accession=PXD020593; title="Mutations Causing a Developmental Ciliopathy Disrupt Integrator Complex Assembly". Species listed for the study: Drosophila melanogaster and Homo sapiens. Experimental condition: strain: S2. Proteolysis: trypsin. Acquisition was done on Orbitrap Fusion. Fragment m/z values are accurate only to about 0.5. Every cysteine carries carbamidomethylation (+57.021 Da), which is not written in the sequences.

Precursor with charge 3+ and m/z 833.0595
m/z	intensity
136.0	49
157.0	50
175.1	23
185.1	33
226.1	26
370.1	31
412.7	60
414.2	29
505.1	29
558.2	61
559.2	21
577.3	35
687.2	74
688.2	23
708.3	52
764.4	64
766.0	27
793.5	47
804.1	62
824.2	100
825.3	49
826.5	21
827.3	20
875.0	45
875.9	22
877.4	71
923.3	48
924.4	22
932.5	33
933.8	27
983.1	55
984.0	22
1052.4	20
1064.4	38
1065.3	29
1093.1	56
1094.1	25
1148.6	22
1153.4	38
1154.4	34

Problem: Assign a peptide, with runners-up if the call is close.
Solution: SPQGYTDYGIYVTEVHEGSPAAR 0.99

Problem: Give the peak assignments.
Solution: 824.2 y8, 687.2 y7, 804.1 y22+++, 558.2 y6, 412.7 y8++, 1093.1 y20++, 983.1 y18++, 708.3 y13++, 157.0 a2 or y1-H2O, 825.3 y8 isotope, 136.0 imm Y, 923.3 y9, 793.5 y15++, 875.0 y16++, 1064.4 y19++ or b10-H2O, 1153.4 y11, 577.3 y11++, 1154.4 y11 isotope, 932.5 y17++, 185.1 b2, 370.1 b4, 414.2 y4, 505.1 a5, 688.2 y7 isotope, 175.1 y1, 924.4 y9 isotope, 559.2 y6 isotope, 1052.4 y10

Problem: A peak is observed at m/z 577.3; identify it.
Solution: m/z 577.3: y11++, the last 11 residues (TEVHEGSPAAR), charge 2+.

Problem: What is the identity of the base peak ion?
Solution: The annotation at m/z 824.2 is y8, which stands for the last 8 residues (HEGSPAAR), charge 1+.

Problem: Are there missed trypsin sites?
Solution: Zero missed sites.